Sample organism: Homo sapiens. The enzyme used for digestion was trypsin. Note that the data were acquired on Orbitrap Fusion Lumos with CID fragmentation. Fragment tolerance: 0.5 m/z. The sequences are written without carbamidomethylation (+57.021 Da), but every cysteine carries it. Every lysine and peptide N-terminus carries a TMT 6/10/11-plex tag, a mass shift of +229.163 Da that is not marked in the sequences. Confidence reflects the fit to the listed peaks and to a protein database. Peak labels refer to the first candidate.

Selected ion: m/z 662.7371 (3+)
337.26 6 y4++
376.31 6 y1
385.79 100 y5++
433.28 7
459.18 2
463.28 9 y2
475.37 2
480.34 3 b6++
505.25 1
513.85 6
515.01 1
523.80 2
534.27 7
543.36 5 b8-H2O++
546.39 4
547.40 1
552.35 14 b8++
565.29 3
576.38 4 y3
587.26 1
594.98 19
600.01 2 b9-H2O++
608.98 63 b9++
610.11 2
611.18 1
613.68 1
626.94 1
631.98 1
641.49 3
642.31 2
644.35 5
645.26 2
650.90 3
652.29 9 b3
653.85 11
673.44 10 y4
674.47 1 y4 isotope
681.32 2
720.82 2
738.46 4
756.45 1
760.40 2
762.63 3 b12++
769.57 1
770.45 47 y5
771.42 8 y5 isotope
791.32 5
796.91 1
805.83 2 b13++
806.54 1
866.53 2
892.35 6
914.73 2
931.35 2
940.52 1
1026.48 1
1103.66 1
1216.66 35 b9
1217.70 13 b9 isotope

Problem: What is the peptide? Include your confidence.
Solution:
1) HVWPPLSGLPPLSK - 99%

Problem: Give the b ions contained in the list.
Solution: b3, b6, b8, b9, b12 and b13.

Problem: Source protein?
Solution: Tubulin delta chain (TUBD1, Q9UJT1), residues 316 to 329.

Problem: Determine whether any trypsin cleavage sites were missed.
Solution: Zero missed sites.

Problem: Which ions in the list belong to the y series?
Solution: y1, y2, y3, y4 and y5.